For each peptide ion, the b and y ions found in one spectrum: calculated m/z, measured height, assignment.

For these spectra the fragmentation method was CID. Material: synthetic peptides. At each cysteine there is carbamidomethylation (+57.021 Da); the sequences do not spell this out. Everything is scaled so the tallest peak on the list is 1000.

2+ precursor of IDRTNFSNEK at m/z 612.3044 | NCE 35
229.118(10) b2
276.155(61) y2
369.674(8) y6++
374.193(9) b6++
385.219(76) b3
390.198(86) y3
417.709(15) b7++
420.198(2) y7++
474.730(15) b8++
477.230(168) y4
486.267(29) b4
498.249(1000) y8++
539.252(73) b9++
555.762(91) y9++
600.310(164) b5
624.299(71) y5
738.342(47) y6
747.378(331) b6
834.410(215) b7
839.389(66) y7
948.453(304) b8
995.490(13) y8
1077.496(470) b9
1110.517(6) y9

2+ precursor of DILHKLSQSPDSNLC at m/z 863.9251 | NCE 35
292.133(75) y2
342.202(8) b3
404.240(5) b7++
406.175(29) y3
468.269(3) b8++
479.261(157) b4
493.208(67) y4
511.785(2) b9++
560.311(4) b10++
607.356(183) b5
608.234(62) y5
617.825(69) b11++
624.798(12) y11++
661.341(140) b12++
693.328(329) y12++
705.287(622) y6
718.362(224) b13++
720.440(387) b6
749.870(332) y13++
774.904(1000) b14++
792.319(682) y7
806.412(179) y14++
807.472(178) b7
920.378(82) y8
935.531(512) b8
1007.410(231) y9
1022.563(500) b9
1119.616(23) b10
1120.494(161) y10
1234.643(255) b11
1248.589(219) y11
1321.675(80) b12
1385.648(97) y12
1435.718(81) b13
1498.732(15) y13
1548.802(33) b14

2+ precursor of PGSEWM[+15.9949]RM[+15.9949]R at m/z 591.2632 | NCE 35
175.119(214) y1
242.114(149) b3
313.149(15) y4++
322.154(111) y2
371.156(316) b4
406.189(1000) y5++
430.690(30) b7++
470.710(138) y6++
478.255(176) y3
504.207(209) b8++
514.226(599) y7++
542.737(541) y8++
557.235(138) b5
625.291(86) y4
704.271(189) b6
811.370(215) y5
860.372(244) b7
940.413(19) y6
1007.407(396) b8
1027.445(11) y7
1084.466(8) y8

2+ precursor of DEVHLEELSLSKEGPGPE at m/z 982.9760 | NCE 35
302.135(11) y3
344.145(4) b3
399.187(135) y4
456.209(102) y5
457.235(56) y9++
481.204(135) b4
557.293(25) y11++
583.290(15) b10++
585.251(85) y6
594.288(144) b5
686.336(33) y13++
713.346(254) y7
723.331(183) b6
755.375(55) b13++
783.886(43) b14++
800.378(593) y8
811.407(232) y15++
832.412(149) b15++
852.373(457) b7
860.923(245) b16++
860.941(245) y16++
909.449(485) b17++
913.463(268) y9
925.463(381) y17++
965.457(1000) b8
1000.495(469) y10
1052.490(189) b9
1113.579(209) y11
1165.573(124) b10
1242.621(168) y12
1252.606(196) b11
1371.664(229) y13
1380.701(97) b12
1484.748(146) y14
1509.743(145) b13
1566.765(130) b14
1621.807(30) y15
1720.839(45) b16
1720.875(45) y16

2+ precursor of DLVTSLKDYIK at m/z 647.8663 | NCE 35
229.118(253) b2
260.197(51) y2
328.187(103) b3
379.226(34) b7++
390.237(15) y6++
423.260(385) y3
429.234(89) b4
433.753(59) y7++
484.277(452) y8++
516.266(65) b5
518.271(25) b9++
533.811(840) y9++
538.287(218) y4
574.814(26) b10++
590.353(257) y10++
629.350(234) b6
666.382(225) y5
757.445(36) b7
779.466(230) y6
866.498(479) y7
872.472(529) b8
967.546(1000) y8
1035.536(233) b9
1066.614(220) y9
1148.620(268) b10

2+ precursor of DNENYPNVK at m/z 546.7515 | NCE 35
230.077(107) b2
246.181(18) y2
359.120(103) b3
360.224(60) y3
432.217(32) y7++
457.277(1000) y4
473.163(111) b4
489.238(31) y8++
620.340(322) y5
636.226(494) b5
733.279(15) b6
734.383(296) y6
847.322(19) b7
863.426(211) y7
946.390(115) b8

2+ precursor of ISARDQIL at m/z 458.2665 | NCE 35
132.102(47) y1
201.123(103) b2
245.186(127) y2
272.148(6) b5++
272.160(6) b3
322.690(52) y5++
336.177(150) b6++
358.208(5) y6++
373.245(31) y3
392.719(1000) b7++
401.725(40) y7++
428.262(75) b4
488.271(19) y4
543.289(75) b5
644.373(34) y5
671.347(703) b6
715.410(305) y6
784.431(656) b7
802.442(181) y7

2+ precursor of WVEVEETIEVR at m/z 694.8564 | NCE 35
274.187(130) y2
286.155(322) b2
309.184(8) y5++
403.230(223) y3
415.198(264) b3
438.227(10) y7++
514.266(208) b4
516.314(165) y4
552.283(31) y9++
617.362(240) y5
643.309(172) b5
746.404(297) y6
772.351(74) b6
873.399(61) b7
875.447(577) y7
974.515(413) y8
986.483(63) b8
1103.558(1000) y9
1115.526(121) b9
1202.626(31) y10
1214.594(93) b10

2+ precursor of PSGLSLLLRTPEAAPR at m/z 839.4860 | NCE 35
242.114(11) b3
272.172(95) y2
343.209(45) y3
355.198(77) b4
414.246(644) y4
442.230(34) b5
449.249(11) y8++
469.295(20) b9++
505.791(31) y9++
543.289(27) y5
555.314(51) b6
562.333(51) y10++
568.345(15) b11++
618.875(81) y11++
632.867(61) b12++
640.341(291) y6
662.391(59) y12++
668.385(129) b13++
668.398(129) b7
703.904(94) b14++
718.933(86) y13++
741.389(334) y7
747.444(127) y14++
752.430(54) b15++
781.482(151) b8
790.960(99) y15++
897.490(42) y8
937.583(190) b9
1010.574(87) y9
1038.631(103) b10
1123.658(38) y10
1135.683(18) b11
1236.742(143) y11
1264.726(1000) b12
1323.774(17) y12
1335.763(106) b13
1406.800(387) b14
1436.858(14) y13
1493.880(4) y14
1503.853(107) b15
1580.912(5) y15

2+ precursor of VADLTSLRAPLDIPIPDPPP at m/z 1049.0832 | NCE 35
310.176(265) y3
399.224(6) b4
425.203(20) y4
522.256(221) y5
635.340(14) y6
700.388(7) b7
732.393(649) y7
845.477(133) y8
849.975(18) y16++
856.489(182) b8
927.526(250) b9
943.025(133) b18++
960.504(56) y9
964.030(25) y18++
991.552(31) b19++
999.549(12) y19++
1137.663(84) b11
1170.641(150) y11
1241.678(110) y12
1252.690(160) b12
1365.774(1000) b13
1397.779(107) y13
1575.911(848) b15
1597.895(7) y15
1672.963(6) b16
1698.943(5) y16
1787.990(454) b17
1812.027(8) y17
1885.043(11) b18

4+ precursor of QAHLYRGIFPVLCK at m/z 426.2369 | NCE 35
147.113(10) y1
154.075(1) y2++
169.085(10) b3++
200.103(2) b2
210.617(16) y3++
257.142(5) b6+++
260.152(2) y4++
276.149(6) b7+++
307.143(33) y2
307.158(33) b5++
308.678(363) y5++
313.843(4) b8+++
337.162(4) b3
362.866(115) b9+++
363.879(11) y9+++
382.212(25) y6++
385.209(9) b6++
395.217(251) b10+++
413.720(24) b7++
420.228(890) y3
450.246(1) b4
455.929(20) y11+++
465.935(13) b12+++
467.265(3) y8++
470.262(82) b8++
501.615(21) y12+++
519.278(138) b13+++
519.296(138) y4
525.294(19) y13+++
543.796(1000) b9++
592.322(238) b10++
613.309(1) b5
616.349(105) y5
641.856(43) b11++
683.389(1) y11++
698.398(5) b12++
751.919(1) y12++
763.417(1) y6
769.410(1) b6
876.501(1) y7
933.523(1) y8
939.516(1) b8
1086.584(1) b9